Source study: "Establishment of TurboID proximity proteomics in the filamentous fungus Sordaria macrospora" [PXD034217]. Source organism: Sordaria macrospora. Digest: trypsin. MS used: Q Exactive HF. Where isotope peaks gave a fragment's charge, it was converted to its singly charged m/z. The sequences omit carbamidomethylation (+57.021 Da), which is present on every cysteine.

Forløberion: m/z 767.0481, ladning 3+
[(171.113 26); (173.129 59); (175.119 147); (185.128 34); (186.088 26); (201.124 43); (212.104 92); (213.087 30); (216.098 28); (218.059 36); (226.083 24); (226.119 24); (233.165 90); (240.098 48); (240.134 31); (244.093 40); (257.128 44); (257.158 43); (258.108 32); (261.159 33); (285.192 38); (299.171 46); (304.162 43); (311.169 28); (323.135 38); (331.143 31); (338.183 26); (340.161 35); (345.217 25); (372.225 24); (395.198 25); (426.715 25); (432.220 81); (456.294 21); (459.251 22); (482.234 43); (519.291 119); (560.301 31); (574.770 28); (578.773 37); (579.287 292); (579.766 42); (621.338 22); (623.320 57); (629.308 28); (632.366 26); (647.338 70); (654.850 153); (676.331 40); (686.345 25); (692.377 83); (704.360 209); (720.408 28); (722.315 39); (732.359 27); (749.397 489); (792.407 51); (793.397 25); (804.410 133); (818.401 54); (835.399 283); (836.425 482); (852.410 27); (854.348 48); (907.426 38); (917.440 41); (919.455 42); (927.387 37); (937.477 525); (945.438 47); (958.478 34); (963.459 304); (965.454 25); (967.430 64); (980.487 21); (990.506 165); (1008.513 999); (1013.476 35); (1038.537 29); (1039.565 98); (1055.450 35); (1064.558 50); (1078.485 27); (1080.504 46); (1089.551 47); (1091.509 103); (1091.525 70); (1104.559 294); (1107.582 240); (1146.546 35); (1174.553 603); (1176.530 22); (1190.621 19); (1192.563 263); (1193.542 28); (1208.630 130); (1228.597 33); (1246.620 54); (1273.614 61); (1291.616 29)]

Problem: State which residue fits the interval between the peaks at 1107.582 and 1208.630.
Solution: A difference of 101.048 is observed; it matches threonine (T), residue mass 101.048.

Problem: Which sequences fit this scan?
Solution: KGVSSTSGMQQTVATSGLFQER
P(correct): 99%
Alternatives: n/a

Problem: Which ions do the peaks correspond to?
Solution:
  1008.51 y9
  1174.55 b12-H2O
  937.48 y8
  749.40 y6
  836.43 y7
  963.46 b10
  579.29 y4
  835.40 b9
  1192.56 b12
  1107.58 y10
  704.36 b8
  990.51 y9-H2O
  175.12 y1
  1208.63 y11
  1091.51 b11
  233.17 int LF-CO
  692.38 y5
  432.22 y3
  647.34 b7
  1273.61 b13-H2O
  173.13 int TV-CO
  240.10 int QE-H2O
  945.44 b10-H2O
  304.16 y2
  201.12 int TV
  482.23 b10^2
  919.46 y8-H2O
  285.19 b3
  261.16 int LF
  258.11 int QE
  560.30 b6
  1291.62 b13
  732.36 b15^2
  852.41 b18-NH3^2
  338.18 y5-NH3^2
  171.11 int VA
  686.35 b8-H2O
  372.23 b4
  459.25 b5
  1190.62 y11-H2O